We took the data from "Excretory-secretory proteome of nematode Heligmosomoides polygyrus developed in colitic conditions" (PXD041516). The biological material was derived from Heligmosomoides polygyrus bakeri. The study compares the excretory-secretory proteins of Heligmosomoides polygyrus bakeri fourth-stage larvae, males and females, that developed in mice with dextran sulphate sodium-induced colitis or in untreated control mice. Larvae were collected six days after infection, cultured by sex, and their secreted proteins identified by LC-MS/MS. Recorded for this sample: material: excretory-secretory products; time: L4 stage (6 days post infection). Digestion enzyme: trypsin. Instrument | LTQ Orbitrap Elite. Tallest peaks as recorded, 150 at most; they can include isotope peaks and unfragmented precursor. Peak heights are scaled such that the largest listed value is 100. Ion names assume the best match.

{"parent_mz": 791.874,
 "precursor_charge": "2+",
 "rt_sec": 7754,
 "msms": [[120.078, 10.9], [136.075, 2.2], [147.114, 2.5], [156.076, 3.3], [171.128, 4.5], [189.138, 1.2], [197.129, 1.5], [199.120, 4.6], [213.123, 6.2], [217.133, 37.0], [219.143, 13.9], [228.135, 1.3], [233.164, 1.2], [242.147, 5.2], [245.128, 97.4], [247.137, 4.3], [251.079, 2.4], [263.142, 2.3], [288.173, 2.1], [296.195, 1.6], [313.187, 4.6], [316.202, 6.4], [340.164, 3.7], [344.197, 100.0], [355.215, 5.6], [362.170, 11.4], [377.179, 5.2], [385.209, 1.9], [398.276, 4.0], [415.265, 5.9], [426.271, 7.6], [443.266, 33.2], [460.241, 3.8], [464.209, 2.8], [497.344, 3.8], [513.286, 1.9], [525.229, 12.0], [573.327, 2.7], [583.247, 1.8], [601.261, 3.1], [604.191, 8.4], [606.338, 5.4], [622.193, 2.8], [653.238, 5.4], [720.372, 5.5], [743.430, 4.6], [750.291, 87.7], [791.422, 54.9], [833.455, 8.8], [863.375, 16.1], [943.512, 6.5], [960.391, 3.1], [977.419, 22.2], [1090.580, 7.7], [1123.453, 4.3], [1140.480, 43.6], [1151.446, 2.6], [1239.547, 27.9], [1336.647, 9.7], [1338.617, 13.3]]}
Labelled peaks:
m/z 147.114: y1
m/z 653.238: y6
m/z 750.291: y7
m/z 863.375: y8
m/z 977.419: y9
m/z 1140.480: y10
m/z 1239.547: y11
m/z 1338.617: y12
m/z 245.128: b2
m/z 344.197: b3
m/z 443.266: b4
m/z 720.372: b6
m/z 833.455: b7
m/z 960.391: y9-NH3
m/z 1123.453: y10-NH3
m/z 217.133: a2
m/z 316.202: a3
m/z 228.135: int. NL
m/z 340.164: int. PGAN
m/z 136.075: immonium Y
Proposed peptides:
#1 (+26.02)-FAVVYNLPGANC(+45.99)DK [fairly confident]
Modified residues: an acetaldehyde adduct on the N-terminus and methylthio (MMTS) blocking on C12; Calculated monoisotopic mass: 1581.7320 Da; Bond coverage: 8 of 13; Source protein: Cystatin domain-containing protein (HPBE_LOCUS14259, A0A183FZQ5); Protein positions: 96-109; Organism: Heligmosomoides polygyrus; Precursor neutral mass: 1581.733 Da; Stretches of unproven order: F1-A2, G9-D13